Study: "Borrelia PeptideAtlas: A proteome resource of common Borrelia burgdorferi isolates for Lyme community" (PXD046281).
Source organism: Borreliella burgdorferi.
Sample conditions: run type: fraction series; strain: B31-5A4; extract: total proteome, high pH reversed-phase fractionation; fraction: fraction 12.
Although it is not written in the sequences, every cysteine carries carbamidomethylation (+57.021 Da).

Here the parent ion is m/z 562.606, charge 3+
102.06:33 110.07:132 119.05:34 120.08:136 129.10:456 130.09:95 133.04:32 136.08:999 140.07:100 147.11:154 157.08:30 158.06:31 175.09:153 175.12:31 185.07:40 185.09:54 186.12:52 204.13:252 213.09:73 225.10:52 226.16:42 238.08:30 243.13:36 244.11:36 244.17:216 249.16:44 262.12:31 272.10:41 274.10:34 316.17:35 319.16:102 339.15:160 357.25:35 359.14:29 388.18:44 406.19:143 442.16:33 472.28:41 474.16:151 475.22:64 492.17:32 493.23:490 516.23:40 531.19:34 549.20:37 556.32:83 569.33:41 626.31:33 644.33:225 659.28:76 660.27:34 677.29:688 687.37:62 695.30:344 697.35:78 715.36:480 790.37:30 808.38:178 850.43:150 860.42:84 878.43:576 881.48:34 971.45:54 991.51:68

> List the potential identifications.
KALESDAYIW[Oxidation]SSDGK - high, 99%

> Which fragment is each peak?
147.11: y1, 204.13: y2, 319.16: y3, 406.19: y4, 493.23: y5, 695.30: y6, 808.38: y7, 971.45: y8, 644.33: b6, 715.36: b7, 878.43: b8, 991.51: b9, 129.10: y1-H2O, 130.09: y1-NH3, 186.12: y2-H2O, 388.18: y4-H2O, 475.22: y5-H2O, 677.29: y6-H2O, 339.15: y6-H2O++, 790.37: y7-H2O, 626.31: b6-H2O, 697.35: b7-H2O, 860.42: b8-H2O, 687.37: a7, 850.43: a8, 243.13: internal-LE, 274.10: internal-SDA, 316.17: internal-IW[Oxidation], 492.17: internal-W[Oxidation]SSD, 102.06: imm E, 136.08: imm Y

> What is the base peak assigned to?
mz=136.08; ion=imm Y; description=the immonium ion of tyrosine

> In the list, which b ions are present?
b6, b7, b8 and b9.

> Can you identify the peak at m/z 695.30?
For m/z 695.30, the assignment is y6: the last 6 residues (WSSDGK), charge 1+.